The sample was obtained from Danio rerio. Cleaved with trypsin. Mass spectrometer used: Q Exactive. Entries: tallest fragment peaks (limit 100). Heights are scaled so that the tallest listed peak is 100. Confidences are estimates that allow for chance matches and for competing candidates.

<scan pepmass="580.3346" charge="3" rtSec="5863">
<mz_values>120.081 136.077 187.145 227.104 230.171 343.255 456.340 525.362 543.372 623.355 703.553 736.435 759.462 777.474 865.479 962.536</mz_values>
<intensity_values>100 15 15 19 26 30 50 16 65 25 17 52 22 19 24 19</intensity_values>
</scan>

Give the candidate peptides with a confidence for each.
[TMT6plex]-LISFSPELAYTIR [firm, 99%]

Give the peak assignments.
120.081: immonium F
136.077: immonium Y
227.104: internal PE
230.171: tag ion
343.255: b1
456.340: b2
525.362: b3-18
543.372: b3
623.355: y5
736.435: y6
759.462: b5-18
777.474: b5
865.479: y7
962.536: y8

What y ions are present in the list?
y5, y6, y7 and y8.

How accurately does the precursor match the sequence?
m/z calculated: 580.3362. Resulting error: -2.8 ppm.

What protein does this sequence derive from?
Uncharacterized protein col6a3 isoform X1 (col6a3, A0AC58GGD6), residues 11958 to 11970.